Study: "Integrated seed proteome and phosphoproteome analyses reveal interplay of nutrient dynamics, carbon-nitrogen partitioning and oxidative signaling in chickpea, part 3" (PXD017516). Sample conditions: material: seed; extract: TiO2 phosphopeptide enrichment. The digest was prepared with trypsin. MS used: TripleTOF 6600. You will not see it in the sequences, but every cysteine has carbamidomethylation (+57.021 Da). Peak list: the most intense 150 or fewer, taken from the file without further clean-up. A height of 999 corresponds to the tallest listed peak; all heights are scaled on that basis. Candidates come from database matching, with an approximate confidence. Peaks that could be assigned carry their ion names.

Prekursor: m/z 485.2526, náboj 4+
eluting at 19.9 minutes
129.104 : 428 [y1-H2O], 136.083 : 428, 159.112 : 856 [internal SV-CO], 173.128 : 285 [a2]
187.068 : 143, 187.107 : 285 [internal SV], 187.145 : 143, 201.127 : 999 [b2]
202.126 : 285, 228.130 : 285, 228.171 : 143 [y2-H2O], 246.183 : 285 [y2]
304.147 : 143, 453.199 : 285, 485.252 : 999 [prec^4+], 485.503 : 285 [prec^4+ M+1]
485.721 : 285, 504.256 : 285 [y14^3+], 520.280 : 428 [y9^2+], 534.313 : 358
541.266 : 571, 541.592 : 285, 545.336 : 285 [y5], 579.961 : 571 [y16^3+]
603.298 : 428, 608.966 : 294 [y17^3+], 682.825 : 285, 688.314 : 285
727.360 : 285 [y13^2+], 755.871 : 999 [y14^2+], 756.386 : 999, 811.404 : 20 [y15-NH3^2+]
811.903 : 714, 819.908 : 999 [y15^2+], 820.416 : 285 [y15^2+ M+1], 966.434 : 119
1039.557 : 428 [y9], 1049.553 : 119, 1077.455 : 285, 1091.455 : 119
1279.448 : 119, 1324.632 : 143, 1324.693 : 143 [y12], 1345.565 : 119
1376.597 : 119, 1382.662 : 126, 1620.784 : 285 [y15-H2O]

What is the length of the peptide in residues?
The peptide has 18 residues.

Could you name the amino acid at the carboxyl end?
Residue: lysine (K).

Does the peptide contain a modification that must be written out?
No.

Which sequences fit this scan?
1) ISVQGEEGVHNKDGLEVK 0.99